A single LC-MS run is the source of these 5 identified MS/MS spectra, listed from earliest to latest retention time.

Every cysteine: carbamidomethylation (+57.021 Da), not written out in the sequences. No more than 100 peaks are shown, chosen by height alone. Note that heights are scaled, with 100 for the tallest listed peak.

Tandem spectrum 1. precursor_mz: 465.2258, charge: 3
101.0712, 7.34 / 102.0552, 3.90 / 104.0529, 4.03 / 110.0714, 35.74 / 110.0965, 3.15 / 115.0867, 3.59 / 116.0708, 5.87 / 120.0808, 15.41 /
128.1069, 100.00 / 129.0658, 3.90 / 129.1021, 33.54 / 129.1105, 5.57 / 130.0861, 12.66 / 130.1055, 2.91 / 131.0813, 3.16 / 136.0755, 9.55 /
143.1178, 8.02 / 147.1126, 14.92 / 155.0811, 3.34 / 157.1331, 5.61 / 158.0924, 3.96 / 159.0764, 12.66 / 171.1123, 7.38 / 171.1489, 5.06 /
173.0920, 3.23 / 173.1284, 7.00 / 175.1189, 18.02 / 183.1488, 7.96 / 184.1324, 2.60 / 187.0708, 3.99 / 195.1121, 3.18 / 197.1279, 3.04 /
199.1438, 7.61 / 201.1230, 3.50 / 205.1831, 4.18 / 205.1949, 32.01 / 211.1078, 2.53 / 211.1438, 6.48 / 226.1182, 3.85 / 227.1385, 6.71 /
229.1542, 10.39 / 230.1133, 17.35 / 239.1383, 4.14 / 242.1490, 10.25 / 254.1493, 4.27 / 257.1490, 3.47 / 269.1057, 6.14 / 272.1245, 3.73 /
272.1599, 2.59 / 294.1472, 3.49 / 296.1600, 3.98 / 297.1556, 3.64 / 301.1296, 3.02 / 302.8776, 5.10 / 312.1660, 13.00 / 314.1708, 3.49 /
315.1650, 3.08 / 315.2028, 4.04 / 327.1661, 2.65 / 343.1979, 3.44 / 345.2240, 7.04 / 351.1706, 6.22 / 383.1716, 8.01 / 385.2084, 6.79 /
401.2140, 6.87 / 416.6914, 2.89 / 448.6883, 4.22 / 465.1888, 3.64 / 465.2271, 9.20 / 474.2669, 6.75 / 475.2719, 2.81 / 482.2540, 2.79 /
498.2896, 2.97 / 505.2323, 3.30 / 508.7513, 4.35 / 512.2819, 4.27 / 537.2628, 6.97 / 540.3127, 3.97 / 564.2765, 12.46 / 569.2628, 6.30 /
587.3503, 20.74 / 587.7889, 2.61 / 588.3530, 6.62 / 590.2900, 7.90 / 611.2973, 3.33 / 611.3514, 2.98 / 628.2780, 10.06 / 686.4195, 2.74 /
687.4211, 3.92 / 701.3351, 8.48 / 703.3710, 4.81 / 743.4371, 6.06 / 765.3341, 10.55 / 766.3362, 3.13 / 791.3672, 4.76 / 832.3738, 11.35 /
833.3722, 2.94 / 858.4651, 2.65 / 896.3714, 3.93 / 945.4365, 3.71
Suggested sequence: [+42.0106]-LTGAIMHYGNM[+15.9949]K (confidence 0.85)
Theoretical neutral mass: 1392.6530 Da; Explained intensity: 52%; Order not shown by the fragments: L1-T2, Y8-N10
Marked peaks: 104.0529 immonium M, 110.0714 immonium H, 128.1069 a1, 129.1021 y1-18, 129.1105 a1 iso1, 130.0861 y1-17, 130.1055 y1-18 iso1, 136.0755 immonium Y, 147.1126 y1, 229.1542 a2, 230.1133 int. TGA, 239.1383 b2-18, 242.1490 int. GAI, 257.1490 b2, 294.1472 y2, 296.1600 b3-18, 314.1708 b3, 343.1979 int. TGAI, 351.1706 y6-64^2, 383.1716 y6^2, 385.2084 b4, 401.2140 y4-64, 416.6914 y7-64^2, 448.6883 y7^2, 465.2271 parent^3, 498.2896 b5, 505.2323 y8^2, 537.2628 y10-64^2, 564.2765 y5-64, 569.2628 y10^2, 628.2780 y5, 701.3351 y6-64, 765.3341 y6, 766.3362 y6 iso1, 832.3738 y7-64, 833.3722 y7-64 iso1, 896.3714 y7

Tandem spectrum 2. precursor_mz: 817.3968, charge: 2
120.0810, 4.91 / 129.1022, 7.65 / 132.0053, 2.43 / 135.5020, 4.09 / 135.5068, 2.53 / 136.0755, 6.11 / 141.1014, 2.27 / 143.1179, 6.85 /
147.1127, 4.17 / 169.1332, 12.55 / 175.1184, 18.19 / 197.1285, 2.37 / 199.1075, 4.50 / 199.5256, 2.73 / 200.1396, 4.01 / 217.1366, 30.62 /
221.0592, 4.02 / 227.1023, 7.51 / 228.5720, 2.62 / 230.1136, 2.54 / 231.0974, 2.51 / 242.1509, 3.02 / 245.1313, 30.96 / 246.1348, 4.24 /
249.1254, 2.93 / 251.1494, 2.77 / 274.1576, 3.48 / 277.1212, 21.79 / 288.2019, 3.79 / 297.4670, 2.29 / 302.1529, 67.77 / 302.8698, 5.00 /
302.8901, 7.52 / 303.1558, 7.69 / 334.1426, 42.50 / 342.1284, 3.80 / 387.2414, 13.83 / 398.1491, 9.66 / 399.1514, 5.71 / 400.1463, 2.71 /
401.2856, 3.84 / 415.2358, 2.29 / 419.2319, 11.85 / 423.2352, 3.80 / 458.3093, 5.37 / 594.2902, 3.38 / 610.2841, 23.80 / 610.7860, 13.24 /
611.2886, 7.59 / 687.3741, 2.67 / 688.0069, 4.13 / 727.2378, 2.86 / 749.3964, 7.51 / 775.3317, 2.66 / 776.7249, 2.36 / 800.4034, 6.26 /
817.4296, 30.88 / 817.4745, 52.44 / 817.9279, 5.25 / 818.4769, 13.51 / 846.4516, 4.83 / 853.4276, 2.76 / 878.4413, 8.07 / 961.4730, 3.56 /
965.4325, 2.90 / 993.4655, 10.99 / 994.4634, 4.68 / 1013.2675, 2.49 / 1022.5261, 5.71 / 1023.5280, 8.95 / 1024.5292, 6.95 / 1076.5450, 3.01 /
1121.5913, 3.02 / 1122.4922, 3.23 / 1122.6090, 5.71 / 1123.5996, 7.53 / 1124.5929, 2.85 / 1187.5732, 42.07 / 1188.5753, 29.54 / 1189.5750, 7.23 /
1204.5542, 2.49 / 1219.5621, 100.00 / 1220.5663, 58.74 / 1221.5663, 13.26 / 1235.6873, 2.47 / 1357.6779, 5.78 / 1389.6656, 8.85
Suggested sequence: IMGIPEDEQM[+31.9898]GLLR (confidence 0.90)
Theoretical neutral mass: 1632.7851 Da; Explained intensity: 54%; Order not shown by the fragments: I1-M2, P5-E6, Q9-M10
Marked peaks: 175.1184 y1, 199.1075 int. PE-28, 217.1366 a2, 221.0592 int. M[+31.9898]G, 227.1023 int. PE, 245.1313 b2, 246.1348 b2 iso1, 274.1576 a3, 288.2019 y2, 302.1529 b3, 303.1558 b3 iso1, 334.1426 int. M[+31.9898]GL, 342.1284 int. PED, 387.2414 a4, 401.2856 y3, 415.2358 b4, 458.3093 y4, 610.2841 y10^2, 610.7860 y10^2 iso1, 611.2886 y10^2 iso2, 749.3964 y6, 878.4413 y7, 993.4655 y8, 994.4634 y8 iso1, 1219.5621 y10, 1220.5663 y10 iso1, 1221.5663 y10 iso2, 1389.6656 y12

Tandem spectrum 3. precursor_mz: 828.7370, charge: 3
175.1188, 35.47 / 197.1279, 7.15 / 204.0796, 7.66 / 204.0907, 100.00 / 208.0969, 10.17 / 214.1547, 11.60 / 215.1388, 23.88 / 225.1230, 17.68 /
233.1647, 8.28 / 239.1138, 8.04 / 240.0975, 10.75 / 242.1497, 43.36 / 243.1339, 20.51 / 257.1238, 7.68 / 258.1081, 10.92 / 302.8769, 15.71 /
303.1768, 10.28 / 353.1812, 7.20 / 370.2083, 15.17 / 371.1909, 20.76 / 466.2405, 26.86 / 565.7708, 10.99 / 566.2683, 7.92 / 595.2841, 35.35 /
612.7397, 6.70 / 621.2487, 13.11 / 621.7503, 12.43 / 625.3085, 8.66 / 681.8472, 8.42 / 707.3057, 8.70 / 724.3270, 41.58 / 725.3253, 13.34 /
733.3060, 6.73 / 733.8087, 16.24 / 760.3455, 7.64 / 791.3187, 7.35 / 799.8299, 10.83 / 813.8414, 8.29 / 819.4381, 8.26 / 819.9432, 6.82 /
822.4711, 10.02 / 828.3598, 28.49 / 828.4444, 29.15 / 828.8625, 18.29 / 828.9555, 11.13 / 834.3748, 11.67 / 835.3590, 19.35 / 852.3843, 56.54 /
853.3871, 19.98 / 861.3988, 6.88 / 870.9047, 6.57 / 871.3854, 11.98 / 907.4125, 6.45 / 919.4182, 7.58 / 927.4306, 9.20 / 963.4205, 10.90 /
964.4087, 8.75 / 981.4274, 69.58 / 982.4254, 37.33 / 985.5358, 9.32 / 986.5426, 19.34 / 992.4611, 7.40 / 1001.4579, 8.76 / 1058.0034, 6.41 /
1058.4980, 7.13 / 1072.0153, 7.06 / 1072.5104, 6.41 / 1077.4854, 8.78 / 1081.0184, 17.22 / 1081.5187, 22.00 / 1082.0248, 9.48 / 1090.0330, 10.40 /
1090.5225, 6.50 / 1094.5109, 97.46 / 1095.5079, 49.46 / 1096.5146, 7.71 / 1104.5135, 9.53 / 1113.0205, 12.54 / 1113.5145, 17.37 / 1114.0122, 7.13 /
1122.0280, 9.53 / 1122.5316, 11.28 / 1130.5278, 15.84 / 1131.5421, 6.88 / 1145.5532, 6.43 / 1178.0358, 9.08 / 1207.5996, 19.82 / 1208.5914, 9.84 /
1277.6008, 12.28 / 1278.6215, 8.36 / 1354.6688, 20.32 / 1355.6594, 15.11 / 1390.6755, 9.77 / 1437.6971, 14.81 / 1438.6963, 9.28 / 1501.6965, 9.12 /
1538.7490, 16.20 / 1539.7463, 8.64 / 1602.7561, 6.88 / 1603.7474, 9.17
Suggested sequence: LQQ[+0.9840]LFNHTM[+15.9949]FILEQEEYQR (confidence 0.90)
Theoretical neutral mass: 2483.1791 Da; Explained intensity: 62%; Order not shown by the fragments: L1-Q2, L4-F5, N6-H7
Marked peaks: 175.1188 y1, 214.1547 a2, 215.1388 int. Q[+0.9840]L-28, 225.1230 b2-17, 239.1138 int. HT, 242.1497 b2, 243.1339 int. Q[+0.9840]L, 258.1081 int. QQ[+0.9840], 303.1768 y2, 353.1812 b3-18, 371.1909 b3, 466.2405 y3, 565.7708 b9^2, 566.2683 b9^2 iso1, 595.2841 y4, 707.3057 y5-17, 724.3270 y5, 725.3253 y5 iso1, 834.3748 y6-18, 835.3590 y6-17, 852.3843 y6, 853.3871 y6 iso1, 861.3988 y13-18^2, 927.4306 y14^2, 963.4205 y7-18, 964.4087 y7-17, 981.4274 y7, 982.4254 y7 iso1, 992.4611 y15-17^2, 1001.4579 b16-17^2, 1077.4854 y8-17, 1090.0330 y17-64^2, 1094.5109 y8, 1095.5079 y8 iso1, 1096.5146 y8 iso2, 1113.0205 y17-18^2, 1113.5145 y17-18^2 iso1, 1114.0122 y17-18^2 iso2, 1122.0280 y17^2, 1122.5316 y17^2 iso1, 1130.5278 b9, 1207.5996 y9, 1277.6008 b10, 1354.6688 y10, 1390.6755 b11, 1437.6971 y11-64, 1438.6963 y11-64 iso1, 1501.6965 y11, 1538.7490 y12-64, 1539.7463 y12-64 iso1, 1602.7561 y12, 1603.7474 y12 iso1

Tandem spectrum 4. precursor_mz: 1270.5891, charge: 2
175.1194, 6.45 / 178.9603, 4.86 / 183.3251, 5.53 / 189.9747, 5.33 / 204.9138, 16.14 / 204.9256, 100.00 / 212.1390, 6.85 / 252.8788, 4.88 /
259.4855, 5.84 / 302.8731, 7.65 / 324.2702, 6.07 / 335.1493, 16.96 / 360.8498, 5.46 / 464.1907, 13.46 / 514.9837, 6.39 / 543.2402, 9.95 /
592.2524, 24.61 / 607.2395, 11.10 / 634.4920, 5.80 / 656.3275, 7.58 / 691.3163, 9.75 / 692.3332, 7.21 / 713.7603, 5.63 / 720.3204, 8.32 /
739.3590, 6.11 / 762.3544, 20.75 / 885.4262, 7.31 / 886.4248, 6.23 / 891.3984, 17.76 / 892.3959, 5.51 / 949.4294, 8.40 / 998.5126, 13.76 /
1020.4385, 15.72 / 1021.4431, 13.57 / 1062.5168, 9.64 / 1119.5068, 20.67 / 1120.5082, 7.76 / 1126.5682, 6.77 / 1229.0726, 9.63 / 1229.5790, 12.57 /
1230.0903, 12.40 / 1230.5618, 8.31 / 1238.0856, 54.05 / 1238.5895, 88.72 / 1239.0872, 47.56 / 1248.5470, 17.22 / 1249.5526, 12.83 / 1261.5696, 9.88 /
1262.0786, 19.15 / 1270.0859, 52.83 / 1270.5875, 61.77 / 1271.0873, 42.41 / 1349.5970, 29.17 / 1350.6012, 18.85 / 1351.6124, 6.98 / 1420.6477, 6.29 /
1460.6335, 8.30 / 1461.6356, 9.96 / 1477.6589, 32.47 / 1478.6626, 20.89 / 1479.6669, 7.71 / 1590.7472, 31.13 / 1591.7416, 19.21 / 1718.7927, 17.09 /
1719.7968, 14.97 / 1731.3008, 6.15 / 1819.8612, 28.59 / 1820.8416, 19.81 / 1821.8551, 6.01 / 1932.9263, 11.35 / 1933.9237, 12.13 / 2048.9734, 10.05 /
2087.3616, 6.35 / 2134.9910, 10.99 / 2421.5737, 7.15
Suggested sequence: KM[+15.9949]ESDLTQLQTEVEEAVQECR as its M+1 isotope (confidence 0.99)
Theoretical neutral mass: 2538.1578 Da; Explained intensity: 77%; Order not shown by the fragments: K1-E3, S4-D5
Marked peaks: 175.1194 y1, 212.1390 b2-64, 335.1493 y2, 464.1907 y3, 543.2402 b5-64, 592.2524 y4, 607.2395 b5, 656.3275 b6-64, 691.3163 y5, 720.3204 b6, 762.3544 y6, 885.4262 b8-64, 886.4248 b8-64 iso1, 891.3984 y7, 892.3959 y7 iso1, 949.4294 b8, 998.5126 b9-64, 1020.4385 y8, 1021.4431 y8 iso1, 1062.5168 b9, 1119.5068 y9, 1120.5082 y9 iso1, 1126.5682 b10-64, 1238.0856 parent-64^2, 1238.5895 parent-64^2 iso1, 1239.0872 parent-64^2 iso2, 1248.5470 y10, 1249.5526 y10 iso1, 1261.5696 parent-17^2, 1262.0786 parent-17^2 iso1, 1270.0859 parent^2, 1270.5875 parent^2 iso1, 1271.0873 parent^2 iso2, 1349.5970 y11, 1350.6012 y11 iso1, 1351.6124 y11 iso2, 1420.6477 b12, 1460.6335 y12-17, 1461.6356 y12-17 iso1, 1477.6589 y12, 1478.6626 y12 iso1, 1479.6669 y12 iso2, 1590.7472 y13, 1591.7416 y13 iso1, 1718.7927 y14, 1719.7968 y14 iso1, 1819.8612 y15, 1932.9263 y16, 1933.9237 y16 iso1, 2134.9910 y18

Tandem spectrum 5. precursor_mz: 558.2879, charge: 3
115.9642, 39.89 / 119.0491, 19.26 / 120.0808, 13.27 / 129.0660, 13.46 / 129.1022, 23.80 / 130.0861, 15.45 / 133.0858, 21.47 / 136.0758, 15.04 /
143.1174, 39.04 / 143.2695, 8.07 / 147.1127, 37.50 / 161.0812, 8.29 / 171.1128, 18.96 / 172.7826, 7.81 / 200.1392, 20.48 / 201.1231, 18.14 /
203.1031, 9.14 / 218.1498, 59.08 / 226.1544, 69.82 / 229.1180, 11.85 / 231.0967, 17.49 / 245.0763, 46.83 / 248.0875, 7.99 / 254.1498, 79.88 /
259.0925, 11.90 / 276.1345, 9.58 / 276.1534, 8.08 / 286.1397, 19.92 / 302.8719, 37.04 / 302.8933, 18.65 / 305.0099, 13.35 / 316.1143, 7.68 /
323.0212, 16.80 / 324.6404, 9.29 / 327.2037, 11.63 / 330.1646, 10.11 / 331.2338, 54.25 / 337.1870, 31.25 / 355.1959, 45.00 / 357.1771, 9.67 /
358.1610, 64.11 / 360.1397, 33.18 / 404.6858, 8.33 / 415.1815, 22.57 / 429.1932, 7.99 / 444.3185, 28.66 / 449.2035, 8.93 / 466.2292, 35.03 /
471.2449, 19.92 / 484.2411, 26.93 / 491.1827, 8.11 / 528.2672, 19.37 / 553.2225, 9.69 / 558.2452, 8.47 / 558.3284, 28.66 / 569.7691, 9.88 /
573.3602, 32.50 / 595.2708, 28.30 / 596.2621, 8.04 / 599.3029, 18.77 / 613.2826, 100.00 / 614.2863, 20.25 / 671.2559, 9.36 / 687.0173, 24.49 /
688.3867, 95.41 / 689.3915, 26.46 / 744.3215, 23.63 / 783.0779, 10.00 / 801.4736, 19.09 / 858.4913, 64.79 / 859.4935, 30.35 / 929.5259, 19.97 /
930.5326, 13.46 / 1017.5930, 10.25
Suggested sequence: [+26.0157]-NLTEEMAGLDEIIAK (confidence 0.90)
Theoretical neutral mass: 1671.8389 Da; Explained intensity: 76%; Order not shown by the fragments: N1-L2
Marked peaks: 129.0660 int. AG, 129.1022 y1-18, 130.0861 y1-17, 143.1174 int. GL-28, 147.1127 y1, 171.1128 int. GL, 200.1392 y2-18, 201.1231 y2-17, 203.1031 int. TE-28, 218.1498 y2, 226.1544 a2, 229.1180 int. LD, 231.0967 int. TE, 245.0763 int. DE, 254.1498 b2, 259.0925 int. EE, 286.1397 int. GLD, 327.2037 a3, 331.2338 y3, 337.1870 b3-18, 355.1959 b3, 357.1771 int. AGLD, 358.1610 int. LDE, 360.1397 int. TEE, 415.1815 int. GLDE, 444.3185 y4, 466.2292 b4-18, 471.2449 int. LDEI, 484.2411 b4, 491.1827 int. TEEM, 573.3602 y5, 595.2708 b5-18, 596.2621 b5-17, 613.2826 b5, 614.2863 b5 iso1, 688.3867 y6, 689.3915 y6 iso1, 744.3215 b6, 801.4736 y7, 858.4913 y8, 859.4935 y8 iso1, 929.5259 y9, 930.5326 y9 iso1

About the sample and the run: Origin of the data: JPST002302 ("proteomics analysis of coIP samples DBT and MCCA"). The biological source of the sample is Mus musculus. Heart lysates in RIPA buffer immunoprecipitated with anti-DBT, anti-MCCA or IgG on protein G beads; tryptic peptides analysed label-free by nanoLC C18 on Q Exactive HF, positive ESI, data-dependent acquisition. Recorded for this sample: treatment: IgG control pull-down. Protease: trypsin. Frag. method: HCD.